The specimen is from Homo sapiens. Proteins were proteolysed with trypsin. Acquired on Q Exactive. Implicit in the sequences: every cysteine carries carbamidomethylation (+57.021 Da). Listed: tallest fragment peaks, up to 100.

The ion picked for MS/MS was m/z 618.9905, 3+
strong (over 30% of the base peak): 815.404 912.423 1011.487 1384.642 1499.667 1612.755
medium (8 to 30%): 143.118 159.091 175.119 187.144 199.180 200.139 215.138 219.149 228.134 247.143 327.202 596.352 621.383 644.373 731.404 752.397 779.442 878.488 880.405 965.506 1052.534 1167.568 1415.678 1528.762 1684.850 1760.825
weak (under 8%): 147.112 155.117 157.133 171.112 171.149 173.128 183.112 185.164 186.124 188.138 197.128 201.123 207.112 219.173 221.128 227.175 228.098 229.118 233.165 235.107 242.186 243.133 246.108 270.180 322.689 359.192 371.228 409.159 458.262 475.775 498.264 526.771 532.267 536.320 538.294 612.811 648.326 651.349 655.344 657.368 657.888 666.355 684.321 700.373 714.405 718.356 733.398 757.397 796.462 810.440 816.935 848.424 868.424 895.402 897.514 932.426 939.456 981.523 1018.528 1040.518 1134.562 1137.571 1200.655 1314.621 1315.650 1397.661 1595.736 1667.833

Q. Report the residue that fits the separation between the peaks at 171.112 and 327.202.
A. It works out to 156.090, which fits lysine (K) with formylation (residue mass 156.090).

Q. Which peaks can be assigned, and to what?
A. 147.11 y1; 644.37 y6; 322.69 y6++; 731.40 y7; 965.51 y9; 1052.53 y10; 526.77 y10++; 1167.57 y11; 1314.62 y12; 1415.68 y13; 1528.76 y14; 1684.85 y15; 171.11 b2; 327.20 b3; 1397.66 y13-H2O; 1667.83 y15-NH3; 143.12 a2; 371.23 int. K[Formyl]LT; 498.26 int. PNTGK

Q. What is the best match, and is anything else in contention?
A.
1. GLK[Formyl]LTFDSSFSPNTGKK [strong, 90%]

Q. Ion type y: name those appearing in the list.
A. y1, y6, y7, y9, y10, y11, y12, y13, y14 and y15.

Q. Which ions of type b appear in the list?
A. b2 and b3.